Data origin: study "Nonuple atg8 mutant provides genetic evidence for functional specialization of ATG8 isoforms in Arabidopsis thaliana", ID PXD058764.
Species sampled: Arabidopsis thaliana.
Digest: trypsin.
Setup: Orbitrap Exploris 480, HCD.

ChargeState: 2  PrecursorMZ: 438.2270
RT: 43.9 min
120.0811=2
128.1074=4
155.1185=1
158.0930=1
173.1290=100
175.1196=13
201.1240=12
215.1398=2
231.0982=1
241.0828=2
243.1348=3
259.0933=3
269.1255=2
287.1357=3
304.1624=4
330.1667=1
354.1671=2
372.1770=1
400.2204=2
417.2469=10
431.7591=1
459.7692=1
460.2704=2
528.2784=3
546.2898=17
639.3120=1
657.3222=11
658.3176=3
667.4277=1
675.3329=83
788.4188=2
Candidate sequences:
- SIEELER, 0.99
Elemental formula: C36H62N10O15
Precursor error: -0.2 ppm
Intensity explained: 94%
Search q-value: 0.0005
Neutral mass: 874.439 Da
Stretches of unproven order: none
Fragment ions:
173.1290 → a2
675.3329 → y5
546.2898 → y4
175.1196 → y1
201.1240 → b2
657.3222 → y5-H2O
417.2469 → y3
304.1624 → y2
259.0933 → internal-EE
243.1348 → internal-IE
287.1357 → y2-NH3
528.2784 → y4-H2O
215.1398 → internal-IE-CO
400.2204 → y3-NH3
241.0828 → internal-EE-H2O
354.1671 → internal-IEE-H2O
788.4188 → y6
158.0930 → y1-NH3
231.0982 → internal-EE-CO
330.1667 → b3
372.1770 → internal-IEE